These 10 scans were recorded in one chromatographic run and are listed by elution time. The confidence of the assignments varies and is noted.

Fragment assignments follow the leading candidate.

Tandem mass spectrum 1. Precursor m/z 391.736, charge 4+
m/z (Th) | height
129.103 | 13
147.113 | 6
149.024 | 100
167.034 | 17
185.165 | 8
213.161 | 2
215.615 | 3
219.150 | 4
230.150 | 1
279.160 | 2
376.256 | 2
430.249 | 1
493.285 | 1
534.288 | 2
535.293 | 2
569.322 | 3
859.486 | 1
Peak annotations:
147.11	y1
376.26	y3
859.49	y8
430.25	y8 2+
213.16	b2
129.10	y1-H2O
185.17	a2
Call: VLKQVHPETGVTKK
Match probability: 90%

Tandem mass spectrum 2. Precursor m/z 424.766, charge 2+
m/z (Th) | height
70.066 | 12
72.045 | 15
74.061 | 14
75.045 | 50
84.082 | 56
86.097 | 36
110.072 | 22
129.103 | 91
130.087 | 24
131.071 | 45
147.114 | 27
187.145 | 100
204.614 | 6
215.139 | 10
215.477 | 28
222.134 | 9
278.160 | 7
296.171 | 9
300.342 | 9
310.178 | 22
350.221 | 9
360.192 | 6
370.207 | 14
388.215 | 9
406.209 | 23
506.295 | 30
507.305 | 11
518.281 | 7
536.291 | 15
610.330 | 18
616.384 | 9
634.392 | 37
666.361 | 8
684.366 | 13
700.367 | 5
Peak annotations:
147.11	y1
310.18	y2
506.30	y4
634.39	y5
215.14	b2
129.10	y1-H2O
130.09	y1-NH3
74.06	a1
187.15	a2
360.19	PVY internal
70.07	Imm-P
84.08	Imm-K-NH3
86.10	Imm-L/I
Call: TIKPVYK
Match probability: 60%

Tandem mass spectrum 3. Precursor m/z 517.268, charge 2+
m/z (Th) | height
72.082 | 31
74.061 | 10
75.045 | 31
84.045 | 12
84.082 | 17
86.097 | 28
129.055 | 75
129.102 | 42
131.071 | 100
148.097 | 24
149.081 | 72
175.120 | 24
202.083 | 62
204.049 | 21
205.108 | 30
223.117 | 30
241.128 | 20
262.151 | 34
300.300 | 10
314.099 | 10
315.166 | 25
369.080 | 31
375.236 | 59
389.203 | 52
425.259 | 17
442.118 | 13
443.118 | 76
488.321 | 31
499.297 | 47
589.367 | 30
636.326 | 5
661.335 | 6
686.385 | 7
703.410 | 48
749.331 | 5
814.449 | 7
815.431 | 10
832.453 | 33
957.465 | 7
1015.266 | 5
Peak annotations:
175.12	y1
262.15	y2
375.24	y3
488.32	y4
589.37	y5
703.41	y6
832.45	y7
202.08	b2
686.39	y6-NH3
814.45	y7-H2O
815.43	y7-NH3
314.10	b3-NH3
74.06	Imm-T
84.05	Imm-E-H2O
86.10	Imm-L/I
Call: SNENTIISR
Match probability: 99%

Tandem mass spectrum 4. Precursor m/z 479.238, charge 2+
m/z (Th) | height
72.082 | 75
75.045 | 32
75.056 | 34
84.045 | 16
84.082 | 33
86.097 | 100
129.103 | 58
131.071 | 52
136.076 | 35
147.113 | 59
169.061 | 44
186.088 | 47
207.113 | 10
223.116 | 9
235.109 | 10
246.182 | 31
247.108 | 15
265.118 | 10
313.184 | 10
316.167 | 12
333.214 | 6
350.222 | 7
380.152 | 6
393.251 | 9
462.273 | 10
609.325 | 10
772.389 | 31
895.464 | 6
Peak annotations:
147.11	y1
246.18	y2
393.25	y3
609.33	y5
772.39	y6
186.09	b2
129.10	y1-H2O
462.27	y4-H2O
169.06	b2-NH3
207.11	SF-CO internal
235.11	SF internal
72.08	Imm-V
84.05	Imm-E-H2O
84.08	Imm-K-NH3
136.08	Imm-Y
Call: GQYESFVK
Match probability: 90%

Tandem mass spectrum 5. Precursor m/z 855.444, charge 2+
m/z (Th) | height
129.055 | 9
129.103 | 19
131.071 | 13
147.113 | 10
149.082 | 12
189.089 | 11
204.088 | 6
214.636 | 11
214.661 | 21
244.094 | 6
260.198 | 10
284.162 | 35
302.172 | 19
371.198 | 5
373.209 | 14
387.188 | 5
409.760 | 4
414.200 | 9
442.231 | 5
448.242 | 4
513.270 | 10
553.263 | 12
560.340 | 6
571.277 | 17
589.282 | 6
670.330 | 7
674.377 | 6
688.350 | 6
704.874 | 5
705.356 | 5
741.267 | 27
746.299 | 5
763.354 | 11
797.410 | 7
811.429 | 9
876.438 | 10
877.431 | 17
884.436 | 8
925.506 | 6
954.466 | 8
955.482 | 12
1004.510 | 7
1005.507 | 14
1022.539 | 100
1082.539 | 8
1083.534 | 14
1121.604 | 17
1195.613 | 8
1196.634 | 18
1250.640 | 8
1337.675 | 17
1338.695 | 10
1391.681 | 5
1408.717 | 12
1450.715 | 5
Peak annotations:
147.11	y1
260.20	y2
560.34	y5
674.38	y6
811.43	y7
1022.54	y9
1121.60	y10
1250.64	y11
1337.68	y12
1408.72	y13
704.87	y13 2+
189.09	b2
302.17	b3
373.21	b4
589.28	b6
688.35	b7
1450.72	b14
129.10	y1-H2O
1004.51	y9-H2O
1005.51	y9-NH3
1391.68	y13-NH3
284.16	b3-H2O
442.23	b5-H2O
571.28	b6-H2O
670.33	b7-H2O
387.19	ASEV internal
Call: STIASEVPNHNSNVLK
Match probability: 99%

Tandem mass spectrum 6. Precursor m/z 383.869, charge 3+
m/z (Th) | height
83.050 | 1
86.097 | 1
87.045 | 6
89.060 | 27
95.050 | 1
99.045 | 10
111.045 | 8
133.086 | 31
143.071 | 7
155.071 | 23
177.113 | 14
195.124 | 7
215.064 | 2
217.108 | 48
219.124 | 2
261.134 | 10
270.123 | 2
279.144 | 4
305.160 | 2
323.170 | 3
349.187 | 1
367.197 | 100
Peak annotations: no ion series assigned
Call: unidentified

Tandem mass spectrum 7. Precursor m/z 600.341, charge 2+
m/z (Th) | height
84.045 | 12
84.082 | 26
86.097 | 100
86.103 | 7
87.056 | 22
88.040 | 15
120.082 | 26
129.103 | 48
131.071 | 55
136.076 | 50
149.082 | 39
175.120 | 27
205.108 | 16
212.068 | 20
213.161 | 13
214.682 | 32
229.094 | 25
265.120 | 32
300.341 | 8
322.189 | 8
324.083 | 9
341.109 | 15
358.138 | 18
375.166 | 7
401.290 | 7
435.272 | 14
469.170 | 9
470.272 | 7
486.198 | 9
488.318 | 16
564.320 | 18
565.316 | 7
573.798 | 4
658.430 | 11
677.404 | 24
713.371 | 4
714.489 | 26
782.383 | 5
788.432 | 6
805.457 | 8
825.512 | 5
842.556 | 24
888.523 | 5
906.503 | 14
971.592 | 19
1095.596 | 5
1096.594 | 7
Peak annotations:
175.12	y1
401.29	y3
488.32	y4
714.49	y6
842.56	y7
971.59	y8
229.09	b2
358.14	b3
486.20	b4
825.51	y7-NH3
212.07	b2-NH3
341.11	b3-NH3
469.17	b4-NH3
782.38	b7-NH3
87.06	a1
84.05	Imm-E-H2O
86.10	Imm-L/I
Call: NNEQILSLIR
Match probability: 99%

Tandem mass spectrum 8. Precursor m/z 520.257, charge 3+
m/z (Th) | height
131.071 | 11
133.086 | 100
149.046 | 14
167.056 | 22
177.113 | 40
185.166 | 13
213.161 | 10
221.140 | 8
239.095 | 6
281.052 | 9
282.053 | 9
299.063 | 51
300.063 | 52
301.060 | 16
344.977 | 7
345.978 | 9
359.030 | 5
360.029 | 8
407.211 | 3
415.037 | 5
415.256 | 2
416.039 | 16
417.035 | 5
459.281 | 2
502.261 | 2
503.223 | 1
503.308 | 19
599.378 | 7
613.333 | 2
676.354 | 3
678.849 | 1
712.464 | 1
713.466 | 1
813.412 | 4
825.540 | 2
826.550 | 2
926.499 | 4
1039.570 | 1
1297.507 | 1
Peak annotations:
676.35	y6
813.41	y7
407.21	y7 2+
926.50	y8
1039.57	y9
613.33	y10 2+
678.85	y11 2+
Call: DSMWILHDLETAK
Match probability: 90%

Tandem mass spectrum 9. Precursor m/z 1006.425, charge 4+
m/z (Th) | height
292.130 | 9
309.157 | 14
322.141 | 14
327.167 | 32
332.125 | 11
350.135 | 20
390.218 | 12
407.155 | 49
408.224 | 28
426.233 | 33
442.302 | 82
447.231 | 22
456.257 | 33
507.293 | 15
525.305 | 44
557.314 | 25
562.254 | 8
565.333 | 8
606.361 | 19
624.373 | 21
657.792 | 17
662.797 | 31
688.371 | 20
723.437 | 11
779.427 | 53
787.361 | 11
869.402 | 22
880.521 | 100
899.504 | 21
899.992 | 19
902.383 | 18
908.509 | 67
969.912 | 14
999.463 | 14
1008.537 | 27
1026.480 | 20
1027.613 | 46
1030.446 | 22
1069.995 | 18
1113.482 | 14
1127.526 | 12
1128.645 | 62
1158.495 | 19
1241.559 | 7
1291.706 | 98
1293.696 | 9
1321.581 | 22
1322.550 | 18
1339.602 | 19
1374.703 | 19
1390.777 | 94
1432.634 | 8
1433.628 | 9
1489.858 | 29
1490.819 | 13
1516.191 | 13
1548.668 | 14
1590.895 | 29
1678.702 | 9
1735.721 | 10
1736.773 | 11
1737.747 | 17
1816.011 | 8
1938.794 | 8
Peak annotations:
456.26	y4
557.31	y5
787.36	y7
902.38	y8
1030.45	y9
1158.50	y10
1321.58	y11
1678.70	y14
1938.79	y16
969.91	y16 2+
350.14	b3
407.16	b4
1113.48	y19-H2O 2+
332.13	b3-H2O
322.14	a3
Call: (ac)-GSYGMDVDDAYLHQGQYAAPYDNQYQQDDDTPSPR
Match probability: 90%

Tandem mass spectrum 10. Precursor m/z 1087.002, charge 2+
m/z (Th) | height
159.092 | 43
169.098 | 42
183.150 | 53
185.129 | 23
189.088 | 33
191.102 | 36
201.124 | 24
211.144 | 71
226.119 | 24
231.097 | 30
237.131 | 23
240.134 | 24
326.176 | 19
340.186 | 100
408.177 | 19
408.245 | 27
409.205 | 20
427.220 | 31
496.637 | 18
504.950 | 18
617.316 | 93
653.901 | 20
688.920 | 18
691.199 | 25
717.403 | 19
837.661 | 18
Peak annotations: no ion series assigned
Call: unassigned

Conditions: Taxon: Plasmodium falciparum 3D7. Sample details: strain: 3D7. Proteolysis was carried out with trypsin. The mass spectrometer used was Q Exactive HF-X, with HCD as the fragmentation method.